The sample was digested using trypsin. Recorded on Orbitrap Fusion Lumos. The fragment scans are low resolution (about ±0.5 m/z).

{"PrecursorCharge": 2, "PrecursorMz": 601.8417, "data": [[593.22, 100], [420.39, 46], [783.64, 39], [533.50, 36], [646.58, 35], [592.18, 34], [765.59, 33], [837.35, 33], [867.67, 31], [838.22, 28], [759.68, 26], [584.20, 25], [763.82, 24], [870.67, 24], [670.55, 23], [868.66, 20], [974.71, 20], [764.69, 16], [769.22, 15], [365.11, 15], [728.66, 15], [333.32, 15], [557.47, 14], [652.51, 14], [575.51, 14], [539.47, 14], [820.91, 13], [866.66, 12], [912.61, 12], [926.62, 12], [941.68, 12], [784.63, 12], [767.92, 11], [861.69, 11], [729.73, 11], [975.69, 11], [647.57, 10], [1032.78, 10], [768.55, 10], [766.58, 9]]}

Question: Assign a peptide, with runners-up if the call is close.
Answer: GLDGTLLLSASR (99%)

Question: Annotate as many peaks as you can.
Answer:
| m/z | ion |
|---|---|
| 333.32 | y3 |
| 420.39 | y4 |
| 533.50 | y5 |
| 646.58 | y6 |
| 759.68 | y7 |
| 1032.78 | y10 |
| 557.47 | b6 |
| 670.55 | b7 |
| 783.64 | b8 |
| 870.67 | b9 |
| 941.68 | b10 |
| 539.47 | b6-H2O |
| 652.51 | b7-H2O |
| 765.59 | b8-H2O |
| 593.22 | parent-H2O^2 |
| 647.57 | y6 13C |
| 766.58 | b8-H2O 13C |
| 784.63 | b8 13C |

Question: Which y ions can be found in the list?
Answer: y3, y4, y5, y6, y7 and y10.

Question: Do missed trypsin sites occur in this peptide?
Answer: No missed sites.

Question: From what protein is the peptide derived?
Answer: Peptide N-acetyl-beta-D-glucosaminyl asparaginase amidase A N-terminal domain-containing protein (SELMODRAFT_11523, D8SGC1), residues 360 to 371.

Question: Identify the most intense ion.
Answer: It is parent-H2O^2 at m/z 593.22: the whole peptide after loss of water.